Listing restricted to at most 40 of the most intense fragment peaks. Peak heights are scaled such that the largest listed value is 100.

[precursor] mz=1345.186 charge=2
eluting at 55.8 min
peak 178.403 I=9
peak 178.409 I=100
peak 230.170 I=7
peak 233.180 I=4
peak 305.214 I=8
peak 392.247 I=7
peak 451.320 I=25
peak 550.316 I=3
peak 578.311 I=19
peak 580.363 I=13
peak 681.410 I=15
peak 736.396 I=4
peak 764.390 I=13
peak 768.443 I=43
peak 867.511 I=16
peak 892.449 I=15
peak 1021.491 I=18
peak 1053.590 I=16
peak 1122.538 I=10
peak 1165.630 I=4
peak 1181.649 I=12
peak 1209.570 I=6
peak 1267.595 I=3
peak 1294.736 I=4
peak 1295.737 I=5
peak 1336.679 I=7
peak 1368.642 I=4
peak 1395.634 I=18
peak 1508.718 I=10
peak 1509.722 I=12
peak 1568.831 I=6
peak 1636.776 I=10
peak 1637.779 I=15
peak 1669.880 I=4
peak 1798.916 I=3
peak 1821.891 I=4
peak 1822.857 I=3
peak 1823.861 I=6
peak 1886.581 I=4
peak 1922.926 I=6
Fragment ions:
- 451.320: y1 +K[TMTpro]
- 580.363: y2 +E
- 681.410: y3 +T
- 768.443: y4 +S
- 867.511: y5 +V
- 1053.590: y6 +W
- 1181.649: y7 +Q
- 1294.736: y8 +I
- 392.247: b1 +[TMTpro]-S
- 578.311: b3 +GE
- 764.390: b4 +W
- 892.449: b5 +Q
- 1021.491: b6 +E
- 1122.538: b7 +T
- 1209.570: b8 +S
- 1395.634: b10 +GE
- 1508.718: b11 +I
- 1636.776: b12 +Q
- 1822.857: b13 +W
- 550.316: a3
- 736.396: a4
- 1336.679: precursor-NH3++
- 305.214: cleaved tag
- 1295.737: y8 13C
- 1509.722: b11 13C
- 1637.779: b12 13C
- 1823.861: b13 13C
Peptide call: [TMTpro]-SGEWQETSGEIQWVSTEK[TMTpro]
Assignment confidence: 99%
PTMs: a TMTpro tag on the N-terminus and a TMTpro tag on K18 | Elemental formula: C106[13C]14H183N25[15N]4O40 | Calculated mass: 2688.3528 Da | Cleavages seen: 15 of 17 | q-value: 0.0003 | Protein's organism: Homo sapiens | Observed mass: 2688.357 Da | Order taken from the database: G2-E3, G9-E10

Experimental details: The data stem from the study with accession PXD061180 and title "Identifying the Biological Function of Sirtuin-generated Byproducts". The sample comes from Homo sapiens. The sample: strain: HCT116; material: cell lysate; extract: soluble fraction after 48-58 °C heat gradient; multiplexed treatments: water control, O-acetyl-ADP-ribose, ADP-ribose, nicotinamide, NAD, AMP (1 mM each). Cleaved with trypsin. The instrument in this experiment was Orbitrap Fusion Lumos; ions were fragmented by HCD.